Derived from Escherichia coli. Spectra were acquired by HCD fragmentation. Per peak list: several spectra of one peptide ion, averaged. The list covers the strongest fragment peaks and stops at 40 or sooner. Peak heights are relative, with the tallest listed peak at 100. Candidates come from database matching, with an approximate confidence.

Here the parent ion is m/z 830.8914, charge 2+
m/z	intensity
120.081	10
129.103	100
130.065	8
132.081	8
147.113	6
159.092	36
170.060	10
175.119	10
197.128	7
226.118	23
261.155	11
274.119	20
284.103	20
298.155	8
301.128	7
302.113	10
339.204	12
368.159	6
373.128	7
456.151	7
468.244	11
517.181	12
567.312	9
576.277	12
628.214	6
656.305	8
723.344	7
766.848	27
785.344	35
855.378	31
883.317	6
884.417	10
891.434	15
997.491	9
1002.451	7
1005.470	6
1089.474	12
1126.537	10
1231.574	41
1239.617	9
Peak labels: imm F at 120.081, y1-H2O at 129.103, y1 at 147.113, imm W at 159.092, y2 at 261.155, a2 at 274.119, b2-H2O at 284.103, b2 at 302.113, y4 at 576.277, b5 at 656.305, y5 at 723.344, y7 at 891.434, y8 at 1005.470, y10 at 1231.574
Suggested sequence: DWKPENPAFWENK (0.99)
Molecular formula: C78H105N19O22
Theoretical neutral mass: 1659.7682 Da
Backbone bonds with an ion: 8 of 12
Protein: Nitrate/nitrite transporter NarU (narU, P37758)
Residues: 15-27
Species: Escherichia coli